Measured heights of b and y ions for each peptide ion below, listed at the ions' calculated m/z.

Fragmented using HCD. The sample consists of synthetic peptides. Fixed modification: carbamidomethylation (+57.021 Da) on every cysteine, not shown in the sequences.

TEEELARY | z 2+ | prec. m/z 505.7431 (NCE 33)
182.081 5 y1
231.098 30 b2
338.182 8 y2
360.140 3 b3
409.219 16 y3
489.183 1 b4
522.303 19 y4
780.389 100 y6
909.431 9 y7

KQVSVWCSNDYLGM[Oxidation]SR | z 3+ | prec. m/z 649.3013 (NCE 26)
175.119 2 y1
257.161 2 b2
262.151 7 y2
290.150 9 y5^2
356.229 16 b3
364.708 10 b6^2
371.681 5 y6^2
409.186 6 y3
443.261 3 b4
444.723 5 b7^2
466.208 100 y4
486.216 2 y8^2
529.732 1 y9^2
542.330 45 b5
579.292 82 y5
602.774 16 b10^2
609.748 6 y10^2
684.306 5 b11^2
702.787 11 y11^2
728.409 34 b6
742.355 39 y6
857.382 27 y7
888.440 17 b7
971.425 15 y8
975.472 7 b8
1058.457 24 y9
1089.515 1 b9
1204.542 16 b10
1218.488 5 y10
1367.605 5 b11

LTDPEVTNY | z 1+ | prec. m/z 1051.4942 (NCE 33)
215.139 16 b2
296.124 29 y2
330.166 48 b3
397.172 16 y3
427.219 98 b4
496.240 13 y4
556.261 93 b5
625.283 11 y5
655.330 100 b6
722.336 69 y6
756.377 32 b7

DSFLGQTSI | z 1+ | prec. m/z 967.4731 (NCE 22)
320.182 10 y3
350.135 30 b3
448.240 21 y4
463.219 35 b4
505.262 35 y5
520.240 14 b5
618.346 36 y6
648.299 61 b6
749.346 100 b7
765.414 24 y7
836.378 29 b8

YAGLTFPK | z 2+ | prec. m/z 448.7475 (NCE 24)
147.113 2 y1
235.108 40 b2
244.166 20 y2
292.129 8 b3
391.234 6 y3
492.282 11 y4
605.366 4 y5
662.387 100 y6
733.424 42 y7

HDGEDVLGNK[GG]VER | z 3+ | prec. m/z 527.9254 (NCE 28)
175.119 10 y1
253.093 6 b2
277.596 1 b5^2
304.162 13 y2
323.188 5 y4^2
327.130 3 b6^2
380.209 12 y5^2
383.672 4 b7^2
403.230 25 y3
408.720 24 y6^2
412.183 2 b8^2
439.157 4 b4
465.262 20 y7^2
514.796 5 y8^2
554.184 49 b5
590.273 7 b10^2
639.807 1 b11^2
645.368 14 y4
653.253 100 b6
665.341 2 y11^2
704.329 1 b12^2
722.855 3 y12^2
759.411 17 y5
766.337 19 b7
816.432 74 y6
823.358 8 b8
929.516 13 y7
937.401 3 b9

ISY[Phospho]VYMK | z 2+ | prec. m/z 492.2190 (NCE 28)
147.113 38 y1
201.123 6 b2
278.153 6 y2
435.677 2 y6^2
441.217 10 y3
444.153 2 b3
540.285 6 y4
543.221 3 b4
783.315 22 y5
870.347 100 y6

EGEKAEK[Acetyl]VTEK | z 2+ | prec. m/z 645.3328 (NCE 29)
147.113 41 y1
187.071 10 b2
276.155 28 y2
316.114 13 b3
377.203 59 y3
407.701 3 b7^2
444.209 8 b4
457.235 3 b8^2
476.271 19 y4
487.779 54 y8^2
507.759 6 b9^2
515.246 15 b5
552.301 16 y9^2
572.280 3 b10^2
580.812 83 y10^2
644.289 14 b6
646.377 33 y5
775.420 50 y6
814.394 12 b7
846.457 100 y7
913.463 17 b8
974.552 20 y8
1014.510 10 b9
1103.594 3 y9
1143.553 12 b10

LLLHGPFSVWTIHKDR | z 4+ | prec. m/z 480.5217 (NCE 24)
175.119 5 y1
227.175 19 b2
267.674 1 b5^2
278.154 5 y4^2
334.696 1 y5^2
352.198 3 y8^3
381.209 2 y9^3
385.219 5 y6^2
389.734 2 b7^2
418.241 3 y3
433.250 2 b8^2
462.582 6 y11^3
477.318 2 b4
478.259 46 y7^2
481.589 4 y12^3
527.276 30 y13^3
527.793 15 y8^2
534.340 3 b5
555.300 10 y4
564.970 100 y14^3
571.309 28 y9^2
602.665 65 y15^3
644.844 7 y10^2
668.384 5 y5
693.370 6 y11^2
721.881 29 y12^2
769.432 2 y6
778.461 3 b7
790.410 2 y13^2
865.493 4 b8
955.511 1 y7
964.561 2 b9

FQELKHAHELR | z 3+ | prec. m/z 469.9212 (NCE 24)
175.119 2 y1
276.134 25 b2
277.656 7 y4^2
288.203 11 y2
313.174 6 y5^2
381.704 14 y6^2
392.211 1 b6^2
405.177 5 b3
417.246 5 y3
427.730 3 b7^2
445.751 11 y7^2
496.259 3 b8^2
502.293 17 y8^2
518.261 2 b4
554.305 10 y4
560.780 6 b9^2
566.815 100 y9^2
625.342 8 y5
630.844 27 y10^2
762.401 9 y6
854.452 2 b7

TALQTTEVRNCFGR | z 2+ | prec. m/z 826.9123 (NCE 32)
173.092 100 b2
175.119 100 y1
286.176 33 b3
454.730 100 y7^2
653.282 67 y5
740.870 33 y12^2
809.384 67 y6
1478.706 33 b13

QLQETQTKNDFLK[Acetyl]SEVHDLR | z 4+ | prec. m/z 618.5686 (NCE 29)
175.119 10 y1
242.150 16 b2
270.648 15 y4^2
288.203 100 y2
320.182 16 y5^2
370.208 2 b3
380.212 1 y9^3
384.704 1 y6^2
403.230 17 y3
428.220 18 y7^2
513.272 35 y8^2
540.289 42 y4
548.290 9 y13^3
569.814 32 y9^2
581.972 15 y14^3
600.299 5 b5
624.659 5 y15^3
639.357 26 y5
643.349 21 y10^2
658.341 39 y16^3
690.348 4 b17^3
700.862 22 y11^2
701.355 50 y17^3
723.865 15 b12^2
744.041 24 y18^3
757.884 34 y12^2
768.400 22 y6
781.736 6 y19^3
821.931 16 y13^2
829.405 2 b7
855.432 68 y7
872.455 17 y14^2
936.484 5 y15^2
987.008 7 y16^2
1025.537 24 y8
1051.529 2 y17^2
1138.621 2 y9